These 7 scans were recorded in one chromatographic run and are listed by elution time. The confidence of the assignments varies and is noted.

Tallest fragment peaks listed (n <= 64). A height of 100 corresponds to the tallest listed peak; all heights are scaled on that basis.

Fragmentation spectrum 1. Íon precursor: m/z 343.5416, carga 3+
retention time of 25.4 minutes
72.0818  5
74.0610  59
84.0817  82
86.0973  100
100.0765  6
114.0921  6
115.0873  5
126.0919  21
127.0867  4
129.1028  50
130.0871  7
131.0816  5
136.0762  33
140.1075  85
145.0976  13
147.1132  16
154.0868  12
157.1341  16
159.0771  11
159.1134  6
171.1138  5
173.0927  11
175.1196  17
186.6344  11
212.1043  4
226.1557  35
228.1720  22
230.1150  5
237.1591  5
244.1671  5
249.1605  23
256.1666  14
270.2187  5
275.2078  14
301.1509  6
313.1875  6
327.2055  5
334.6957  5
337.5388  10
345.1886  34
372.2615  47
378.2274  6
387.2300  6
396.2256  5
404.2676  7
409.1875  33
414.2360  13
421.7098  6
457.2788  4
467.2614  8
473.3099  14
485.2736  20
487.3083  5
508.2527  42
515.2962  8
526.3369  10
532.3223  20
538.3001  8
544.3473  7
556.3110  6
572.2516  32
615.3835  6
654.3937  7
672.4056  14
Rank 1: K(prop)ATGAATPKK [60%]; (prop)-KATGAATPKK [30%]
Same sequence; the site is what is uncertain.
Peak annotations, taking the likeliest candidate:
72.0818  5 = unknown
74.0610  59 = y1 2+
84.0817  82 = imm. K-NH3
86.0973  100 = unknown
100.0765  6 = unknown
114.0921  6 = unknown
115.0873  5 = unknown
126.0919  21 = unknown
127.0867  4 = unknown
129.1028  50 = y1-H2O
130.0871  7 = y1-NH3
131.0816  5 = unknown
136.0762  33 = unknown
140.1075  85 = unknown
145.0976  13 = unknown
147.1132  16 = y1
154.0868  12 = unknown
157.1341  16 = a1
159.0771  11 = unknown
159.1134  6 = unknown
171.1138  5 = unknown
173.0927  11 = unknown
175.1196  17 = unknown
186.6344  11 = y3 2+
212.1043  4 = int ATG-H2O
226.1557  35 = unknown
228.1720  22 = a2
230.1150  5 = int ATG
237.1591  5 = y4 2+
244.1671  5 = unknown
249.1605  23 = unknown
256.1666  14 = b2
270.2187  5 = unknown
275.2078  14 = y2
301.1509  6 = int ATGA
313.1875  6 = unknown
327.2055  5 = int TPK
334.6957  5 = unknown
337.5388  10 = precursor-H2O 3+
345.1886  34 = unknown
372.2615  47 = y3
378.2274  6 = y8-H2O 2+
387.2300  6 = y8 2+
396.2256  5 = b4-H2O
404.2676  7 = unknown
409.1875  33 = unknown
414.2360  13 = b4
421.7098  6 = unknown
457.2788  4 = a5
467.2614  8 = b5-H2O
473.3099  14 = y4
485.2736  20 = b5
487.3083  5 = unknown
508.2527  42 = unknown
515.2962  8 = unknown
526.3369  10 = y5-H2O
532.3223  20 = unknown
538.3001  8 = b6-H2O
544.3473  7 = y5
556.3110  6 = b6
572.2516  32 = unknown
615.3835  6 = y6
654.3937  7 = y7-H2O
672.4056  14 = y7

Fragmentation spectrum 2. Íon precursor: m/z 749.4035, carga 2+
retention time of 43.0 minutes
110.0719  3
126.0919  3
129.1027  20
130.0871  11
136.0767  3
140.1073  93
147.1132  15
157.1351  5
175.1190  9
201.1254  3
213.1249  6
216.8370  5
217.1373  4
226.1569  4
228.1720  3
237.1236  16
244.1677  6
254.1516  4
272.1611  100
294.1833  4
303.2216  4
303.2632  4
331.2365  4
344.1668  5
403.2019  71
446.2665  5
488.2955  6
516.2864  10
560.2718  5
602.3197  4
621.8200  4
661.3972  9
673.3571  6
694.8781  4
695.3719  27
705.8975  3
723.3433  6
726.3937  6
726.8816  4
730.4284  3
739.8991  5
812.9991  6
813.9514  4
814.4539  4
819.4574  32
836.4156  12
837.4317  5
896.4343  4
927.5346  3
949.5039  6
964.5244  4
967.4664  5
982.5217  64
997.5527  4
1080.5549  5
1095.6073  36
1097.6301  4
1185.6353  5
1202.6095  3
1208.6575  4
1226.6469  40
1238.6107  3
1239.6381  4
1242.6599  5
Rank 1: SK(prop)MIYASSKDAIK [90%]
Modifications: propionylation on K2
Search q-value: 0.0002
Order taken from the database: S1-K2, A6-K9
Peak annotations:
110.0719  3 = unknown
126.0919  3 = unknown
129.1027  20 = y1-H2O
130.0871  11 = y1-NH3
136.0767  3 = imm. Y
140.1073  93 = unknown
147.1132  15 = y1
157.1351  5 = unknown
175.1190  9 = unknown
201.1254  3 = unknown
213.1249  6 = unknown
216.8370  5 = unknown
217.1373  4 = unknown
226.1569  4 = unknown
228.1720  3 = unknown
237.1236  16 = unknown
244.1677  6 = a2
254.1516  4 = b2-H2O
272.1611  100 = b2
294.1833  4 = unknown
303.2216  4 = unknown
303.2632  4 = unknown
331.2365  4 = y3
344.1668  5 = unknown
403.2019  71 = b3
446.2665  5 = y4
488.2955  6 = unknown
516.2864  10 = b4
560.2718  5 = unknown
602.3197  4 = unknown
621.8200  4 = unknown
661.3972  9 = unknown
673.3571  6 = unknown
694.8781  4 = unknown
695.3719  27 = unknown
705.8975  3 = unknown
723.3433  6 = unknown
726.3937  6 = unknown
726.8816  4 = unknown
730.4284  3 = unknown
739.8991  5 = unknown
812.9991  6 = unknown
813.9514  4 = unknown
814.4539  4 = unknown
819.4574  32 = y8
836.4156  12 = unknown
837.4317  5 = unknown
896.4343  4 = unknown
927.5346  3 = unknown
949.5039  6 = unknown
964.5244  4 = unknown
967.4664  5 = unknown
982.5217  64 = y9
997.5527  4 = unknown
1080.5549  5 = unknown
1095.6073  36 = y10
1097.6301  4 = unknown
1185.6353  5 = unknown
1202.6095  3 = unknown
1208.6575  4 = unknown
1226.6469  40 = y11
1238.6107  3 = b11
1239.6381  4 = unknown
1242.6599  5 = unknown

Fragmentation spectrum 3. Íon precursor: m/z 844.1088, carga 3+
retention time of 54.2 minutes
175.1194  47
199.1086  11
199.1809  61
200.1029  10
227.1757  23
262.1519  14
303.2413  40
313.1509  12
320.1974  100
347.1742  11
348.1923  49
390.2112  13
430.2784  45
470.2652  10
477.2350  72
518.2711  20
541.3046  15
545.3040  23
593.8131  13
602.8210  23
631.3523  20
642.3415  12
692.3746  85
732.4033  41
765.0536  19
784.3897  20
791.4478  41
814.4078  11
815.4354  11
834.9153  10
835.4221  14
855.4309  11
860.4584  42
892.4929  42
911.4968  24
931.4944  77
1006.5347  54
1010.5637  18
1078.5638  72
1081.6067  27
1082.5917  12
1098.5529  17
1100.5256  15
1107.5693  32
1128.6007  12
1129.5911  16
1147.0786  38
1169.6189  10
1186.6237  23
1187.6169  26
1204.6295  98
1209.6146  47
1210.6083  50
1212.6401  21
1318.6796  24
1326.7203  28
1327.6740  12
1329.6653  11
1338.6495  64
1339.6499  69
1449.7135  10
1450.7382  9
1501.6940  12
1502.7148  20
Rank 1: LIGDAAKNQVAMNPTNTVFDAK(prop)R [90%]
Modifications: propionylation on K22
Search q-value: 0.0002
Order taken from the database: G3-A5, K7-Q9, A21-K22
Peak annotations:
175.1194  47 = y1
199.1086  11 = int PT
199.1809  61 = a2
200.1029  10 = unknown
227.1757  23 = b2
262.1519  14 = unknown
303.2413  40 = unknown
313.1509  12 = int NPT
320.1974  100 = unknown
347.1742  11 = unknown
348.1923  49 = int TVF
390.2112  13 = unknown
430.2784  45 = y3
470.2652  10 = b5
477.2350  72 = unknown
518.2711  20 = unknown
541.3046  15 = b6
545.3040  23 = y4
593.8131  13 = y10-H2O 2+
602.8210  23 = y10 2+
631.3523  20 = unknown
642.3415  12 = unknown
692.3746  85 = y5
732.4033  41 = unknown
765.0536  19 = unknown
784.3897  20 = unknown
791.4478  41 = y6
814.4078  11 = unknown
815.4354  11 = unknown
834.9153  10 = unknown
835.4221  14 = unknown
855.4309  11 = unknown
860.4584  42 = unknown
892.4929  42 = y7
911.4968  24 = b9
931.4944  77 = unknown
1006.5347  54 = y8
1010.5637  18 = b10
1078.5638  72 = unknown
1081.6067  27 = b11
1082.5917  12 = unknown
1098.5529  17 = unknown
1100.5256  15 = unknown
1107.5693  32 = y9
1128.6007  12 = unknown
1129.5911  16 = unknown
1147.0786  38 = unknown
1169.6189  10 = unknown
1186.6237  23 = y10-H2O
1187.6169  26 = y10-NH3
1204.6295  98 = y10
1209.6146  47 = unknown
1210.6083  50 = unknown
1212.6401  21 = b12
1318.6796  24 = y11
1326.7203  28 = unknown
1327.6740  12 = unknown
1329.6653  11 = unknown
1338.6495  64 = unknown
1339.6499  69 = unknown
1449.7135  10 = y12
1450.7382  9 = unknown
1501.6940  12 = unknown
1502.7148  20 = unknown

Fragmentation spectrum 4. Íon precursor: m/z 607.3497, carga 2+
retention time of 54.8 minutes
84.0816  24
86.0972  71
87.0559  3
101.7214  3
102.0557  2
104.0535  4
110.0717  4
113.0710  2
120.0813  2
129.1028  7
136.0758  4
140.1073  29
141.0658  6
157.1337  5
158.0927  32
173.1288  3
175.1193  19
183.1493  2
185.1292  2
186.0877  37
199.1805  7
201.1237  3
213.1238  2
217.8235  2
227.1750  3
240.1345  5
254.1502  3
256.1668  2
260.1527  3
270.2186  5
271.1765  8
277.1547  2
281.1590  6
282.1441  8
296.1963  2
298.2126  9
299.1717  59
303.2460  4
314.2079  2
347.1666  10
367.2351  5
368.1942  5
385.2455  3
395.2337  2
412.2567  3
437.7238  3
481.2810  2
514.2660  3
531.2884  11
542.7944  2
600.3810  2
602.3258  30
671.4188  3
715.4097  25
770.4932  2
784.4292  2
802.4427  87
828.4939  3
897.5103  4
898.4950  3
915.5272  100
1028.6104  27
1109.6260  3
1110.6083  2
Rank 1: NALLSLAK(prop)GDR [90%]
Modifications: propionylation on K8
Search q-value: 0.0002
Order taken from the database: N1-A2, G9-D10
Peak annotations:
84.0816  24 = unknown
86.0972  71 = imm. L/I
87.0559  3 = a1
101.7214  3 = unknown
102.0557  2 = unknown
104.0535  4 = unknown
110.0717  4 = unknown
113.0710  2 = unknown
120.0813  2 = unknown
129.1028  7 = unknown
136.0758  4 = unknown
140.1073  29 = unknown
141.0658  6 = unknown
157.1337  5 = int AL-CO
158.0927  32 = a2
173.1288  3 = int LS-CO
175.1193  19 = y1
183.1493  2 = unknown
185.1292  2 = int AL
186.0877  37 = b2
199.1805  7 = int LL-CO
201.1237  3 = int LS
213.1238  2 = unknown
217.8235  2 = unknown
227.1750  3 = int LL
240.1345  5 = unknown
254.1502  3 = unknown
256.1668  2 = int AK(prop)
260.1527  3 = unknown
270.2186  5 = unknown
271.1765  8 = a3
277.1547  2 = unknown
281.1590  6 = b3-H2O
282.1441  8 = b3-NH3
296.1963  2 = int LLS-H2O
298.2126  9 = int ALL
299.1717  59 = b3
303.2460  4 = unknown
314.2079  2 = int LLS
347.1666  10 = y3
367.2351  5 = unknown
368.1942  5 = unknown
385.2455  3 = int ALLS
395.2337  2 = b4-NH3
412.2567  3 = b4
437.7238  3 = unknown
481.2810  2 = b5-H2O
514.2660  3 = y4-NH3
531.2884  11 = y4
542.7944  2 = unknown
600.3810  2 = unknown
602.3258  30 = y5
671.4188  3 = unknown
715.4097  25 = y6
770.4932  2 = unknown
784.4292  2 = y7-H2O
802.4427  87 = y7
828.4939  3 = unknown
897.5103  4 = y8-H2O
898.4950  3 = y8-NH3
915.5272  100 = y8
1028.6104  27 = y9
1109.6260  3 = unknown
1110.6083  2 = unknown

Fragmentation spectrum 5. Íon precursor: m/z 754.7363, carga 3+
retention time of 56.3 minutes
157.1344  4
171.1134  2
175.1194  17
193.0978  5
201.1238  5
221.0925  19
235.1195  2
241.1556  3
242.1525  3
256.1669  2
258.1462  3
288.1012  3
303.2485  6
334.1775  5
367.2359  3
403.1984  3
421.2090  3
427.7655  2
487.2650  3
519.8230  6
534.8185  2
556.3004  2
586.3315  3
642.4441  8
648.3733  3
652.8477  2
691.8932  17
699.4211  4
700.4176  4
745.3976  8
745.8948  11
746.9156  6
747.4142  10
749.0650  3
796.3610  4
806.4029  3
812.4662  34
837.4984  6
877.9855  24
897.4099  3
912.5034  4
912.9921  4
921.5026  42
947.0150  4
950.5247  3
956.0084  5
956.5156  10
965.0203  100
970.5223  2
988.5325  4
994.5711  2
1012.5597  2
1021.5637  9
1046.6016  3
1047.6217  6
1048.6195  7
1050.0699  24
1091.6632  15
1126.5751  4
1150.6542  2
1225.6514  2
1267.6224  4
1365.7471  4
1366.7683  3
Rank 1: YGISSMIQSQEK(prop)PDRVLVR [90%]
Modifications: propionylation on K12
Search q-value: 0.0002
Order taken from the database: I7-Q8, Q10-E11, P13-D14, R15-V18
Peak annotations:
157.1344  4 = unknown
171.1134  2 = int GI
175.1194  17 = y1
193.0978  5 = a2
201.1238  5 = int IS
221.0925  19 = b2
235.1195  2 = unknown
241.1556  3 = unknown
242.1525  3 = int IQ
256.1669  2 = unknown
258.1462  3 = int GIS
288.1012  3 = unknown
303.2485  6 = unknown
334.1775  5 = b3
367.2359  3 = unknown
403.1984  3 = b4-H2O
421.2090  3 = b4
427.7655  2 = y7 2+
487.2650  3 = unknown
519.8230  6 = y8 2+
534.8185  2 = unknown
556.3004  2 = unknown
586.3315  3 = unknown
642.4441  8 = y5
648.3733  3 = y10 2+
652.8477  2 = unknown
691.8932  17 = y11 2+
699.4211  4 = unknown
700.4176  4 = unknown
745.3976  8 = unknown
745.8948  11 = unknown
746.9156  6 = y12-H2O 2+
747.4142  10 = y12-NH3 2+
749.0650  3 = precursor-NH3 3+
796.3610  4 = unknown
806.4029  3 = unknown
812.4662  34 = y13 2+
837.4984  6 = y7-NH3
877.9855  24 = y14 2+
897.4099  3 = unknown
912.5034  4 = y15-H2O 2+
912.9921  4 = y15-NH3 2+
921.5026  42 = y15 2+
947.0150  4 = unknown
950.5247  3 = unknown
956.0084  5 = y16-H2O 2+
956.5156  10 = y16-H2O 2+ iso1
965.0203  100 = y16 2+
970.5223  2 = unknown
988.5325  4 = unknown
994.5711  2 = unknown
1012.5597  2 = y17-H2O 2+
1021.5637  9 = y17 2+
1046.6016  3 = unknown
1047.6217  6 = unknown
1048.6195  7 = unknown
1050.0699  24 = y18 2+
1091.6632  15 = unknown
1126.5751  4 = unknown
1150.6542  2 = y9-NH3
1225.6514  2 = unknown
1267.6224  4 = unknown
1365.7471  4 = y11-NH3
1366.7683  3 = unknown

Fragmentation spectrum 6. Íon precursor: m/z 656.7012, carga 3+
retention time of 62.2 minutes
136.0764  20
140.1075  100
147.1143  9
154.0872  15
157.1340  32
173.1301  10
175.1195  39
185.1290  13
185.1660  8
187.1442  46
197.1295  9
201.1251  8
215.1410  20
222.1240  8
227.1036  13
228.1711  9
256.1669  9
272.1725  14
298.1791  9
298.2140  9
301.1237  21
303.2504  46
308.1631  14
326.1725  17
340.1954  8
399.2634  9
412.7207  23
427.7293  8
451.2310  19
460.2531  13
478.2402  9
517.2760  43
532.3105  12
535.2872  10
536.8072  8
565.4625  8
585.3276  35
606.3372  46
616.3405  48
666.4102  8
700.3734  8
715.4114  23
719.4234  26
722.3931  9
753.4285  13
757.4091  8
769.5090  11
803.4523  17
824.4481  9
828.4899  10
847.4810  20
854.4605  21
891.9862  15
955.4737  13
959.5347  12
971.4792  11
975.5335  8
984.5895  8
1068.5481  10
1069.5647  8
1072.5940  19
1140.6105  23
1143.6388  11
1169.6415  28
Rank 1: IAPELYHK(prop)MLVVGGIDR picked at isotope +1 [90%]
Modifications: propionylation on K8
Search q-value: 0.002
Order taken from the database: I1-A2, P3-L5, Y6-H7, G14-D16
Peak annotations:
136.0764  20 = imm. Y
140.1075  100 = unknown
147.1143  9 = unknown
154.0872  15 = unknown
157.1340  32 = a2
173.1301  10 = unknown
175.1195  39 = y1
185.1290  13 = b2
185.1660  8 = unknown
187.1442  46 = unknown
197.1295  9 = unknown
201.1251  8 = unknown
215.1410  20 = unknown
222.1240  8 = unknown
227.1036  13 = unknown
228.1711  9 = unknown
256.1669  9 = int VVG
272.1725  14 = unknown
298.1791  9 = unknown
298.2140  9 = unknown
301.1237  21 = unknown
303.2504  46 = unknown
308.1631  14 = unknown
326.1725  17 = unknown
340.1954  8 = unknown
399.2634  9 = unknown
412.7207  23 = b7 2+
427.7293  8 = unknown
451.2310  19 = unknown
460.2531  13 = y4
478.2402  9 = unknown
517.2760  43 = y5
532.3105  12 = unknown
535.2872  10 = unknown
536.8072  8 = unknown
565.4625  8 = unknown
585.3276  35 = unknown
606.3372  46 = unknown
616.3405  48 = y6
666.4102  8 = unknown
700.3734  8 = unknown
715.4114  23 = y7
719.4234  26 = unknown
722.3931  9 = y12 2+
753.4285  13 = unknown
757.4091  8 = unknown
769.5090  11 = unknown
803.4523  17 = unknown
824.4481  9 = unknown
828.4899  10 = y8
847.4810  20 = unknown
854.4605  21 = unknown
891.9862  15 = y15 2+
955.4737  13 = unknown
959.5347  12 = y9
971.4792  11 = unknown
975.5335  8 = unknown
984.5895  8 = unknown
1068.5481  10 = unknown
1069.5647  8 = unknown
1072.5940  19 = unknown
1140.6105  23 = unknown
1143.6388  11 = unknown
1169.6415  28 = unknown

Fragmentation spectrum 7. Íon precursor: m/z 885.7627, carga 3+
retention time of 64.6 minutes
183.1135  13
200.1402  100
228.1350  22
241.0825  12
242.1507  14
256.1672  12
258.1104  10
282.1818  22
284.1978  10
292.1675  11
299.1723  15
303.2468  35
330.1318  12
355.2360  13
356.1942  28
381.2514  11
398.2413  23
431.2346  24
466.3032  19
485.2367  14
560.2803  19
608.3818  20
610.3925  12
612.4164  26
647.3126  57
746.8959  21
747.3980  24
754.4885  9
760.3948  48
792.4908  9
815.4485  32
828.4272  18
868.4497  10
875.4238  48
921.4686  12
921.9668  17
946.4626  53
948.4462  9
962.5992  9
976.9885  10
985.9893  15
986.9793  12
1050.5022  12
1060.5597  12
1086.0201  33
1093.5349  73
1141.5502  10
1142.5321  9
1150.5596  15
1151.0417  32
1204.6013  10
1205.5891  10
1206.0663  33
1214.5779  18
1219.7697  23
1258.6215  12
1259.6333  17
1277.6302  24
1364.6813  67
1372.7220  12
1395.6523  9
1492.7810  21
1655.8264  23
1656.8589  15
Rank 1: NLQEAEEWYKSK(prop)FADLSEAANR [75%]; NLQEAEEWYK(prop)SKFADLSEAANR [10%]
Same sequence; the site is what is uncertain.
Peak annotations, taking the likeliest candidate:
183.1135  13 = unknown
200.1402  100 = a2
228.1350  22 = b2
241.0825  12 = unknown
242.1507  14 = int LQ
256.1672  12 = unknown
258.1104  10 = int QE
282.1818  22 = unknown
284.1978  10 = unknown
292.1675  11 = int YK
299.1723  15 = unknown
303.2468  35 = unknown
330.1318  12 = int EAE
355.2360  13 = unknown
356.1942  28 = b3
381.2514  11 = unknown
398.2413  23 = unknown
431.2346  24 = y4
466.3032  19 = unknown
485.2367  14 = b4
560.2803  19 = y5
608.3818  20 = unknown
610.3925  12 = unknown
612.4164  26 = unknown
647.3126  57 = y6
746.8959  21 = y13 2+
747.3980  24 = y13 2+ iso1
754.4885  9 = unknown
760.3948  48 = y7
792.4908  9 = unknown
815.4485  32 = unknown
828.4272  18 = y14 2+
868.4497  10 = unknown
875.4238  48 = y8
921.4686  12 = y15 2+
921.9668  17 = y15 2+ iso1
946.4626  53 = y9
948.4462  9 = b15 2+
962.5992  9 = unknown
976.9885  10 = y16-H2O 2+
985.9893  15 = y16 2+
986.9793  12 = unknown
1050.5022  12 = y17 2+
1060.5597  12 = unknown
1086.0201  33 = y18 2+
1093.5349  73 = y10
1141.5502  10 = y19-H2O 2+
1142.5321  9 = unknown
1150.5596  15 = y19 2+
1151.0417  32 = unknown
1204.6013  10 = unknown
1205.5891  10 = y20-H2O 2+
1206.0663  33 = y20-NH3 2+
1214.5779  18 = y20 2+
1219.7697  23 = unknown
1258.6215  12 = unknown
1259.6333  17 = y11-H2O
1277.6302  24 = unknown
1364.6813  67 = y12
1372.7220  12 = unknown
1395.6523  9 = unknown
1492.7810  21 = y13
1655.8264  23 = y14
1656.8589  15 = unknown

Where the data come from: Derived from Homo sapiens. Sample conditions: strain: U2OS; material: cells (histone gel bands from total extract). The protease here was trypsin. Tandem mass spectra were obtained on Q Exactive HF by means of HCD fragmentation.